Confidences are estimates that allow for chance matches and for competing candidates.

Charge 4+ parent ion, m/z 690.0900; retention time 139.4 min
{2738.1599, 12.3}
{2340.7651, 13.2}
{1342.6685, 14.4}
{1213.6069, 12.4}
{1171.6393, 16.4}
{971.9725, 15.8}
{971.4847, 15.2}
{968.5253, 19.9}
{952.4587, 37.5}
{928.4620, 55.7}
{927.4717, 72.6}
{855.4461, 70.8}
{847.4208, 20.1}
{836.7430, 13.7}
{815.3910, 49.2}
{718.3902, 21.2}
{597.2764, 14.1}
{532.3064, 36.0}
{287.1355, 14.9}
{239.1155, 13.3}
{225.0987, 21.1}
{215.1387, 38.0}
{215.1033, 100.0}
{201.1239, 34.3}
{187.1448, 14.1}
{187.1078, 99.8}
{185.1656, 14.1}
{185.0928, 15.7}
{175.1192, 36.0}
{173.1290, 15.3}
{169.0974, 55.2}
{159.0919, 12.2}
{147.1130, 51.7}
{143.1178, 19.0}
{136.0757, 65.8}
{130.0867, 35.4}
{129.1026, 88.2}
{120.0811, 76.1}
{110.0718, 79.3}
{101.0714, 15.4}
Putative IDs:
* VDVYTTHSPAGTSVQ[Deamidated]NMLHWSQAVK (uncertain, 45%)
* VDVYTTHSPAGTSVQNMLHWSQAVK via the M+1 peak (uncertain, 40%)
Either deamidation, or the instrument picked a heavier isotope.
Protein: Lysosomal acid lipase/cholesteryl ester hydrolase (LIPA, P38571) | Residues: 277-301 | Organism: Homo sapiens | Measured neutral mass: 2756.331 Da
Peak identities (best match):
{2738.1599, 12.3} <?>
{2340.7651, 13.2} <?>
{1342.6685, 14.4} <y11>
{1213.6069, 12.4} <y10>
{1171.6393, 16.4} <?>
{971.9725, 15.8} <?>
{971.4847, 15.2} <y18²⁺>
{968.5253, 19.9} <y8>
{952.4587, 37.5} <?>
{928.4620, 55.7} <?>
{927.4717, 72.6} <?>
{855.4461, 70.8} <y7>
{847.4208, 20.1} <?>
{836.7430, 13.7} <?>
{815.3910, 49.2} <y14²⁺>
{718.3902, 21.2} <y6>
{597.2764, 14.1} <?>
{532.3064, 36.0} <y5>
{287.1355, 14.9} <int(SQA)>
{239.1155, 13.3} <int(TH)>
{225.0987, 21.1} <int(HS)>
{215.1387, 38.0} <?>
{215.1033, 100.0} <b2>
{201.1239, 34.3} <?>
{187.1448, 14.1} <?>
{187.1078, 99.8} <a2>
{185.1656, 14.1} <?>
{185.0928, 15.7} <int(SP)>
{175.1192, 36.0} <?>
{173.1290, 15.3} <?>
{169.0974, 55.2} <int(PA)>
{159.0919, 12.2} <imm. W>
{147.1130, 51.7} <y1>
{143.1178, 19.0} <?>
{136.0757, 65.8} <imm. Y>
{130.0867, 35.4} <y1-NH3>
{129.1026, 88.2} <y1-H2O>
{120.0811, 76.1} <?>
{110.0718, 79.3} <imm. H>
{101.0714, 15.4} <imm. Q>

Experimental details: Origin (species): Homo sapiens. The sample: material: peripheral blood mononuclear cells; treatment: inflammatory stimulation plus dexamethasone; extract: cytoplasmic proteins. The digest was prepared with trypsin. Precursor fragmentation: HCD.